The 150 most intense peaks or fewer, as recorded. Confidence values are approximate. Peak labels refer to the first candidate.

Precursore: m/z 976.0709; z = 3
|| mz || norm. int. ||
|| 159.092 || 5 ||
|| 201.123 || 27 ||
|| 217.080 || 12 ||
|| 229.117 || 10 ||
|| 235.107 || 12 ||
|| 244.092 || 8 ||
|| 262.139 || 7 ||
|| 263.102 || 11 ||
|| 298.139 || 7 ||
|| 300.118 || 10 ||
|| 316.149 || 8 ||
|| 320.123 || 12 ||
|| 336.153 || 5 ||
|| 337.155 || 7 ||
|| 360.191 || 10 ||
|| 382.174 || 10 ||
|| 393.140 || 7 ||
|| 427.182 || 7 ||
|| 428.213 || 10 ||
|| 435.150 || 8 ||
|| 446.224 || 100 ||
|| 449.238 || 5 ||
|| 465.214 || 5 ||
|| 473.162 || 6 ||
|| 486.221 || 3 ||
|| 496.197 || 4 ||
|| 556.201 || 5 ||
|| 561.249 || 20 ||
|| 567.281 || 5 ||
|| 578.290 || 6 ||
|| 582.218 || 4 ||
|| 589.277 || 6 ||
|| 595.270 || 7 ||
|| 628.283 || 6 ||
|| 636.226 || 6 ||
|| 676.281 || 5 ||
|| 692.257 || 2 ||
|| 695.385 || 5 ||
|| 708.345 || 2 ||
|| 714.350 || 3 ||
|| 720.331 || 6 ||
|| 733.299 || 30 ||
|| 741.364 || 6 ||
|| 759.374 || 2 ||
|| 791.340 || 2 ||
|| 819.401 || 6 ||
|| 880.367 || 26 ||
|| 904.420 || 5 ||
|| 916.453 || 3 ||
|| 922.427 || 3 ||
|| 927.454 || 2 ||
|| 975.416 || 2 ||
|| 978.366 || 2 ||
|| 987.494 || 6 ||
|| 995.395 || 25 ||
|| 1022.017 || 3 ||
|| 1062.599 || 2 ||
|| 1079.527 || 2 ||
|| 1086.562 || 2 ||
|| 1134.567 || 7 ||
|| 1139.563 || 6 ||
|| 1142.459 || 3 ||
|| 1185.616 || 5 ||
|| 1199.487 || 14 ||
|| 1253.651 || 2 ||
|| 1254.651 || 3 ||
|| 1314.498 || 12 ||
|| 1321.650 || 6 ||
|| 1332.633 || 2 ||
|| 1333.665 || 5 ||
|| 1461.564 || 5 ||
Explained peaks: 262.139 -> y2, 446.224 -> y4, 561.249 -> y5, 676.281 -> y6, 733.299 -> y7, 880.367 -> y8, 995.395 -> y9, 1142.459 -> y10, 1199.487 -> y11, 1314.498 -> y12, 1461.564 -> y13, 449.238 -> b4, 759.374 -> b6, 922.427 -> b7, 428.213 -> y4-H2O, 978.366 -> y9-NH3, 360.191 -> b3-H2O, 578.290 -> b5-H2O, 741.364 -> b6-H2O, 904.420 -> b7-H2O, 235.107 -> internal YA, 244.092 -> internal GDA, 263.102 -> internal FD, 300.118 -> internal DPS, 320.123 -> internal FDG, 336.153 -> internal TYA, 382.174 -> internal YAF, 393.140 -> internal YGGD, 435.150 -> internal DGFD
Top hit: LTYAFYYGGDAGDAFDGFDFGDDPSDK 0.99
Modified residues: none
Calculated mass: 2925.1930 Da
Precursor mass error: -0.7 ppm
Explained intensity: 63%
Taxon: Salmo salar
Order taken from the database: L1-A4, F5-Y6, G8-A14, P24-S25, D26-K27

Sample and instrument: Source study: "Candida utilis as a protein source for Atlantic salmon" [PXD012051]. This one is from Salmo salar. The digest was prepared with trypsin. Mass spectrometer: Q Exactive.